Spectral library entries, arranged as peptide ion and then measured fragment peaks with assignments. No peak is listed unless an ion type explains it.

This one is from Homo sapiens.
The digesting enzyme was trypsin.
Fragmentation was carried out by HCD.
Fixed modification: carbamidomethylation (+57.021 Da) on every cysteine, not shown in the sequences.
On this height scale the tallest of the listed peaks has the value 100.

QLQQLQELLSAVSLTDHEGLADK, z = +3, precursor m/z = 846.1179
101.072	67	a1
102.056	15	immonium E
110.072	16	immonium H
129.103	35	y1-18
130.087	18	y1-17
141.066	10	internal-SA-18
143.118	14	internal-AV-28
147.113	37	y1
159.077	10	internal-SA
171.113	16	internal-AV
173.129	11	internal-LS-28
183.113	9	internal-LS-18
187.144	10	internal-LT-28
197.129	66	internal-LT-18
201.124	17	internal-LS
214.155	90	a2
215.139	13	internal-LT
224.140	18	b2-18
225.124	44	b2-17
240.098	27	internal-QE-18
242.150	80	b2
257.125	38	internal-QQ
258.108	28	internal-QE
262.141	25	y2
333.178	18	y3
352.200	24	b3-18
353.182	100	b3-17
370.209	65	b3
371.190	31	internal-LQE
480.257	13	b4-18
481.242	54	b4-17
493.235	10	y9(2+)
498.267	16	b4
503.283	20	y5
593.282	22	y11(2+)
594.328	29	b5-17
611.345	11	b5
632.326	18	y6
642.828	13	y12(2+)
678.340	14	y13(2+)
721.862	35	y14(2+)
769.384	36	y7
778.401	24	y15(2+)
834.942	26	y16(2+)
840.112	42	precursor-18(3+)
850.446	18	b7-18
851.438	14	b7-17
868.449	19	b7
884.408	23	y8
899.470	27	y17(2+)
954.484	13	y18-18(2+)
954.986	29	y18-17(2+)
963.505	46	y18(2+)
981.529	11	b8
985.458	49	y9
1008.524	11	b18-18(2+)
1020.039	31	y19(2+)
1075.566	19	y20-17(2+)
1077.594	10	b9-17
1084.060	12	y20(2+)
1098.543	27	y10
1139.095	11	y21-18(2+)
1139.583	20	y21-17(2+)
1148.104	18	y21(2+)
1167.559	11	y11-18
1185.576	85	y11
1284.649	38	y12
1355.682	24	y13
1442.716	45	y14
1555.800	19	y15
Est. probability: 99%